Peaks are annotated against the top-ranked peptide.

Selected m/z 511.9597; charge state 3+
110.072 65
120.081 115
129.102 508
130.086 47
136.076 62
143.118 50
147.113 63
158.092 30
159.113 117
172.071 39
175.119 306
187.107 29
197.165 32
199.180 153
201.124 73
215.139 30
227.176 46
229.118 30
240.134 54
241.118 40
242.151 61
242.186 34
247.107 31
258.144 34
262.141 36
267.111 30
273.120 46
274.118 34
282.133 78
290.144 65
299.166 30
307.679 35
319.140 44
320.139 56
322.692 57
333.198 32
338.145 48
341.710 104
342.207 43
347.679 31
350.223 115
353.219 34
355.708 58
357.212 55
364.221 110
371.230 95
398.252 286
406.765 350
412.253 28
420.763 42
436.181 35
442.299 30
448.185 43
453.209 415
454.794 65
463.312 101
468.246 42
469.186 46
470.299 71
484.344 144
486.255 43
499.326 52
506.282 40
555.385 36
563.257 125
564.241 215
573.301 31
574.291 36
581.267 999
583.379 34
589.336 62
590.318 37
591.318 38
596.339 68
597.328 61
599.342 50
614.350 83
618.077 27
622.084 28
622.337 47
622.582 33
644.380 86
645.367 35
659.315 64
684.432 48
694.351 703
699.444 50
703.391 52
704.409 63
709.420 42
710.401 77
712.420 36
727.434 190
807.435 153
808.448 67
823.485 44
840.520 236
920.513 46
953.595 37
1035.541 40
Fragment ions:
m/z 175.12: y(1) +R
m/z 290.14: y(2) +D
m/z 453.21: y(3) +Y
m/z 581.27: y(4) +Q
m/z 694.35: y(5) +I
m/z 347.68: y(5)++
m/z 807.44: y(6) +L
m/z 920.51: y(7) +I
m/z 1035.54: y(8) +D
m/z 703.39: y(11)++ +EIK
m/z 258.14: b(2) +KE
m/z 371.23: b(3) +I
m/z 499.33: b(4) +K
m/z 614.35: b(5) +D
m/z 307.68: b(5)++
m/z 727.43: b(6) +I
m/z 364.22: b(6)++
m/z 840.52: b(7) +L
m/z 420.76: b(7)++
m/z 953.60: b(8) +I
m/z 158.09: y(1)-NH3
m/z 273.12: y(2)-NH3
m/z 436.18: y(3)-NH3
m/z 563.26: y(4)-H2O
m/z 564.24: y(4)-NH3
m/z 282.13: y(4)-H2O++
m/z 240.13: b(2)-H2O
m/z 241.12: b(2)-NH3
m/z 353.22: b(3)-H2O
m/z 596.34: b(5)-H2O
m/z 597.33: b(5)-NH3
m/z 299.17: b(5)-NH3++
m/z 709.42: b(6)-H2O
m/z 710.40: b(6)-NH3
m/z 355.71: b(6)-NH3++
m/z 823.49: b(7)-NH3
m/z 412.25: b(7)-NH3++
m/z 699.44: a(6)
m/z 506.28: p-NH3+++
m/z 199.18: int. IL-CO
m/z 201.12: int. DI-CO
m/z 227.18: int. IL
m/z 229.12: int. DI
m/z 242.15: int. IQ
m/z 242.19: int. IK
m/z 357.21: int. IKD
m/z 470.30: int. IKDI
m/z 486.26: int. EIKD
m/z 136.08: imm(Y)
Candidate: KEIKDILIQYDR
Assignment confidence: 99%
Elemental formula: C69H116N18O21
Precursor mass error: +0.7 ppm
Share of listed intensity explained: 60%
Cleavages seen: 11 of 11
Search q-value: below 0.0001
Observed mass: 1532.857 Da
Stretches of unproven order: none

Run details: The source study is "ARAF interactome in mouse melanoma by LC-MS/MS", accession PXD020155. The origin of the sample is Mus musculus. Recorded for this sample: strain: NRAS-mutated mouse melanoma cells; material: cultured melanoma cells; medium: HAM F-12 with 10% fetal bovine serum; extract: anti-ARAF immunoprecipitation, on-bead tryptic digest. Protein digestion was performed with trypsin. Measured on Q Exactive HF-X (HCD).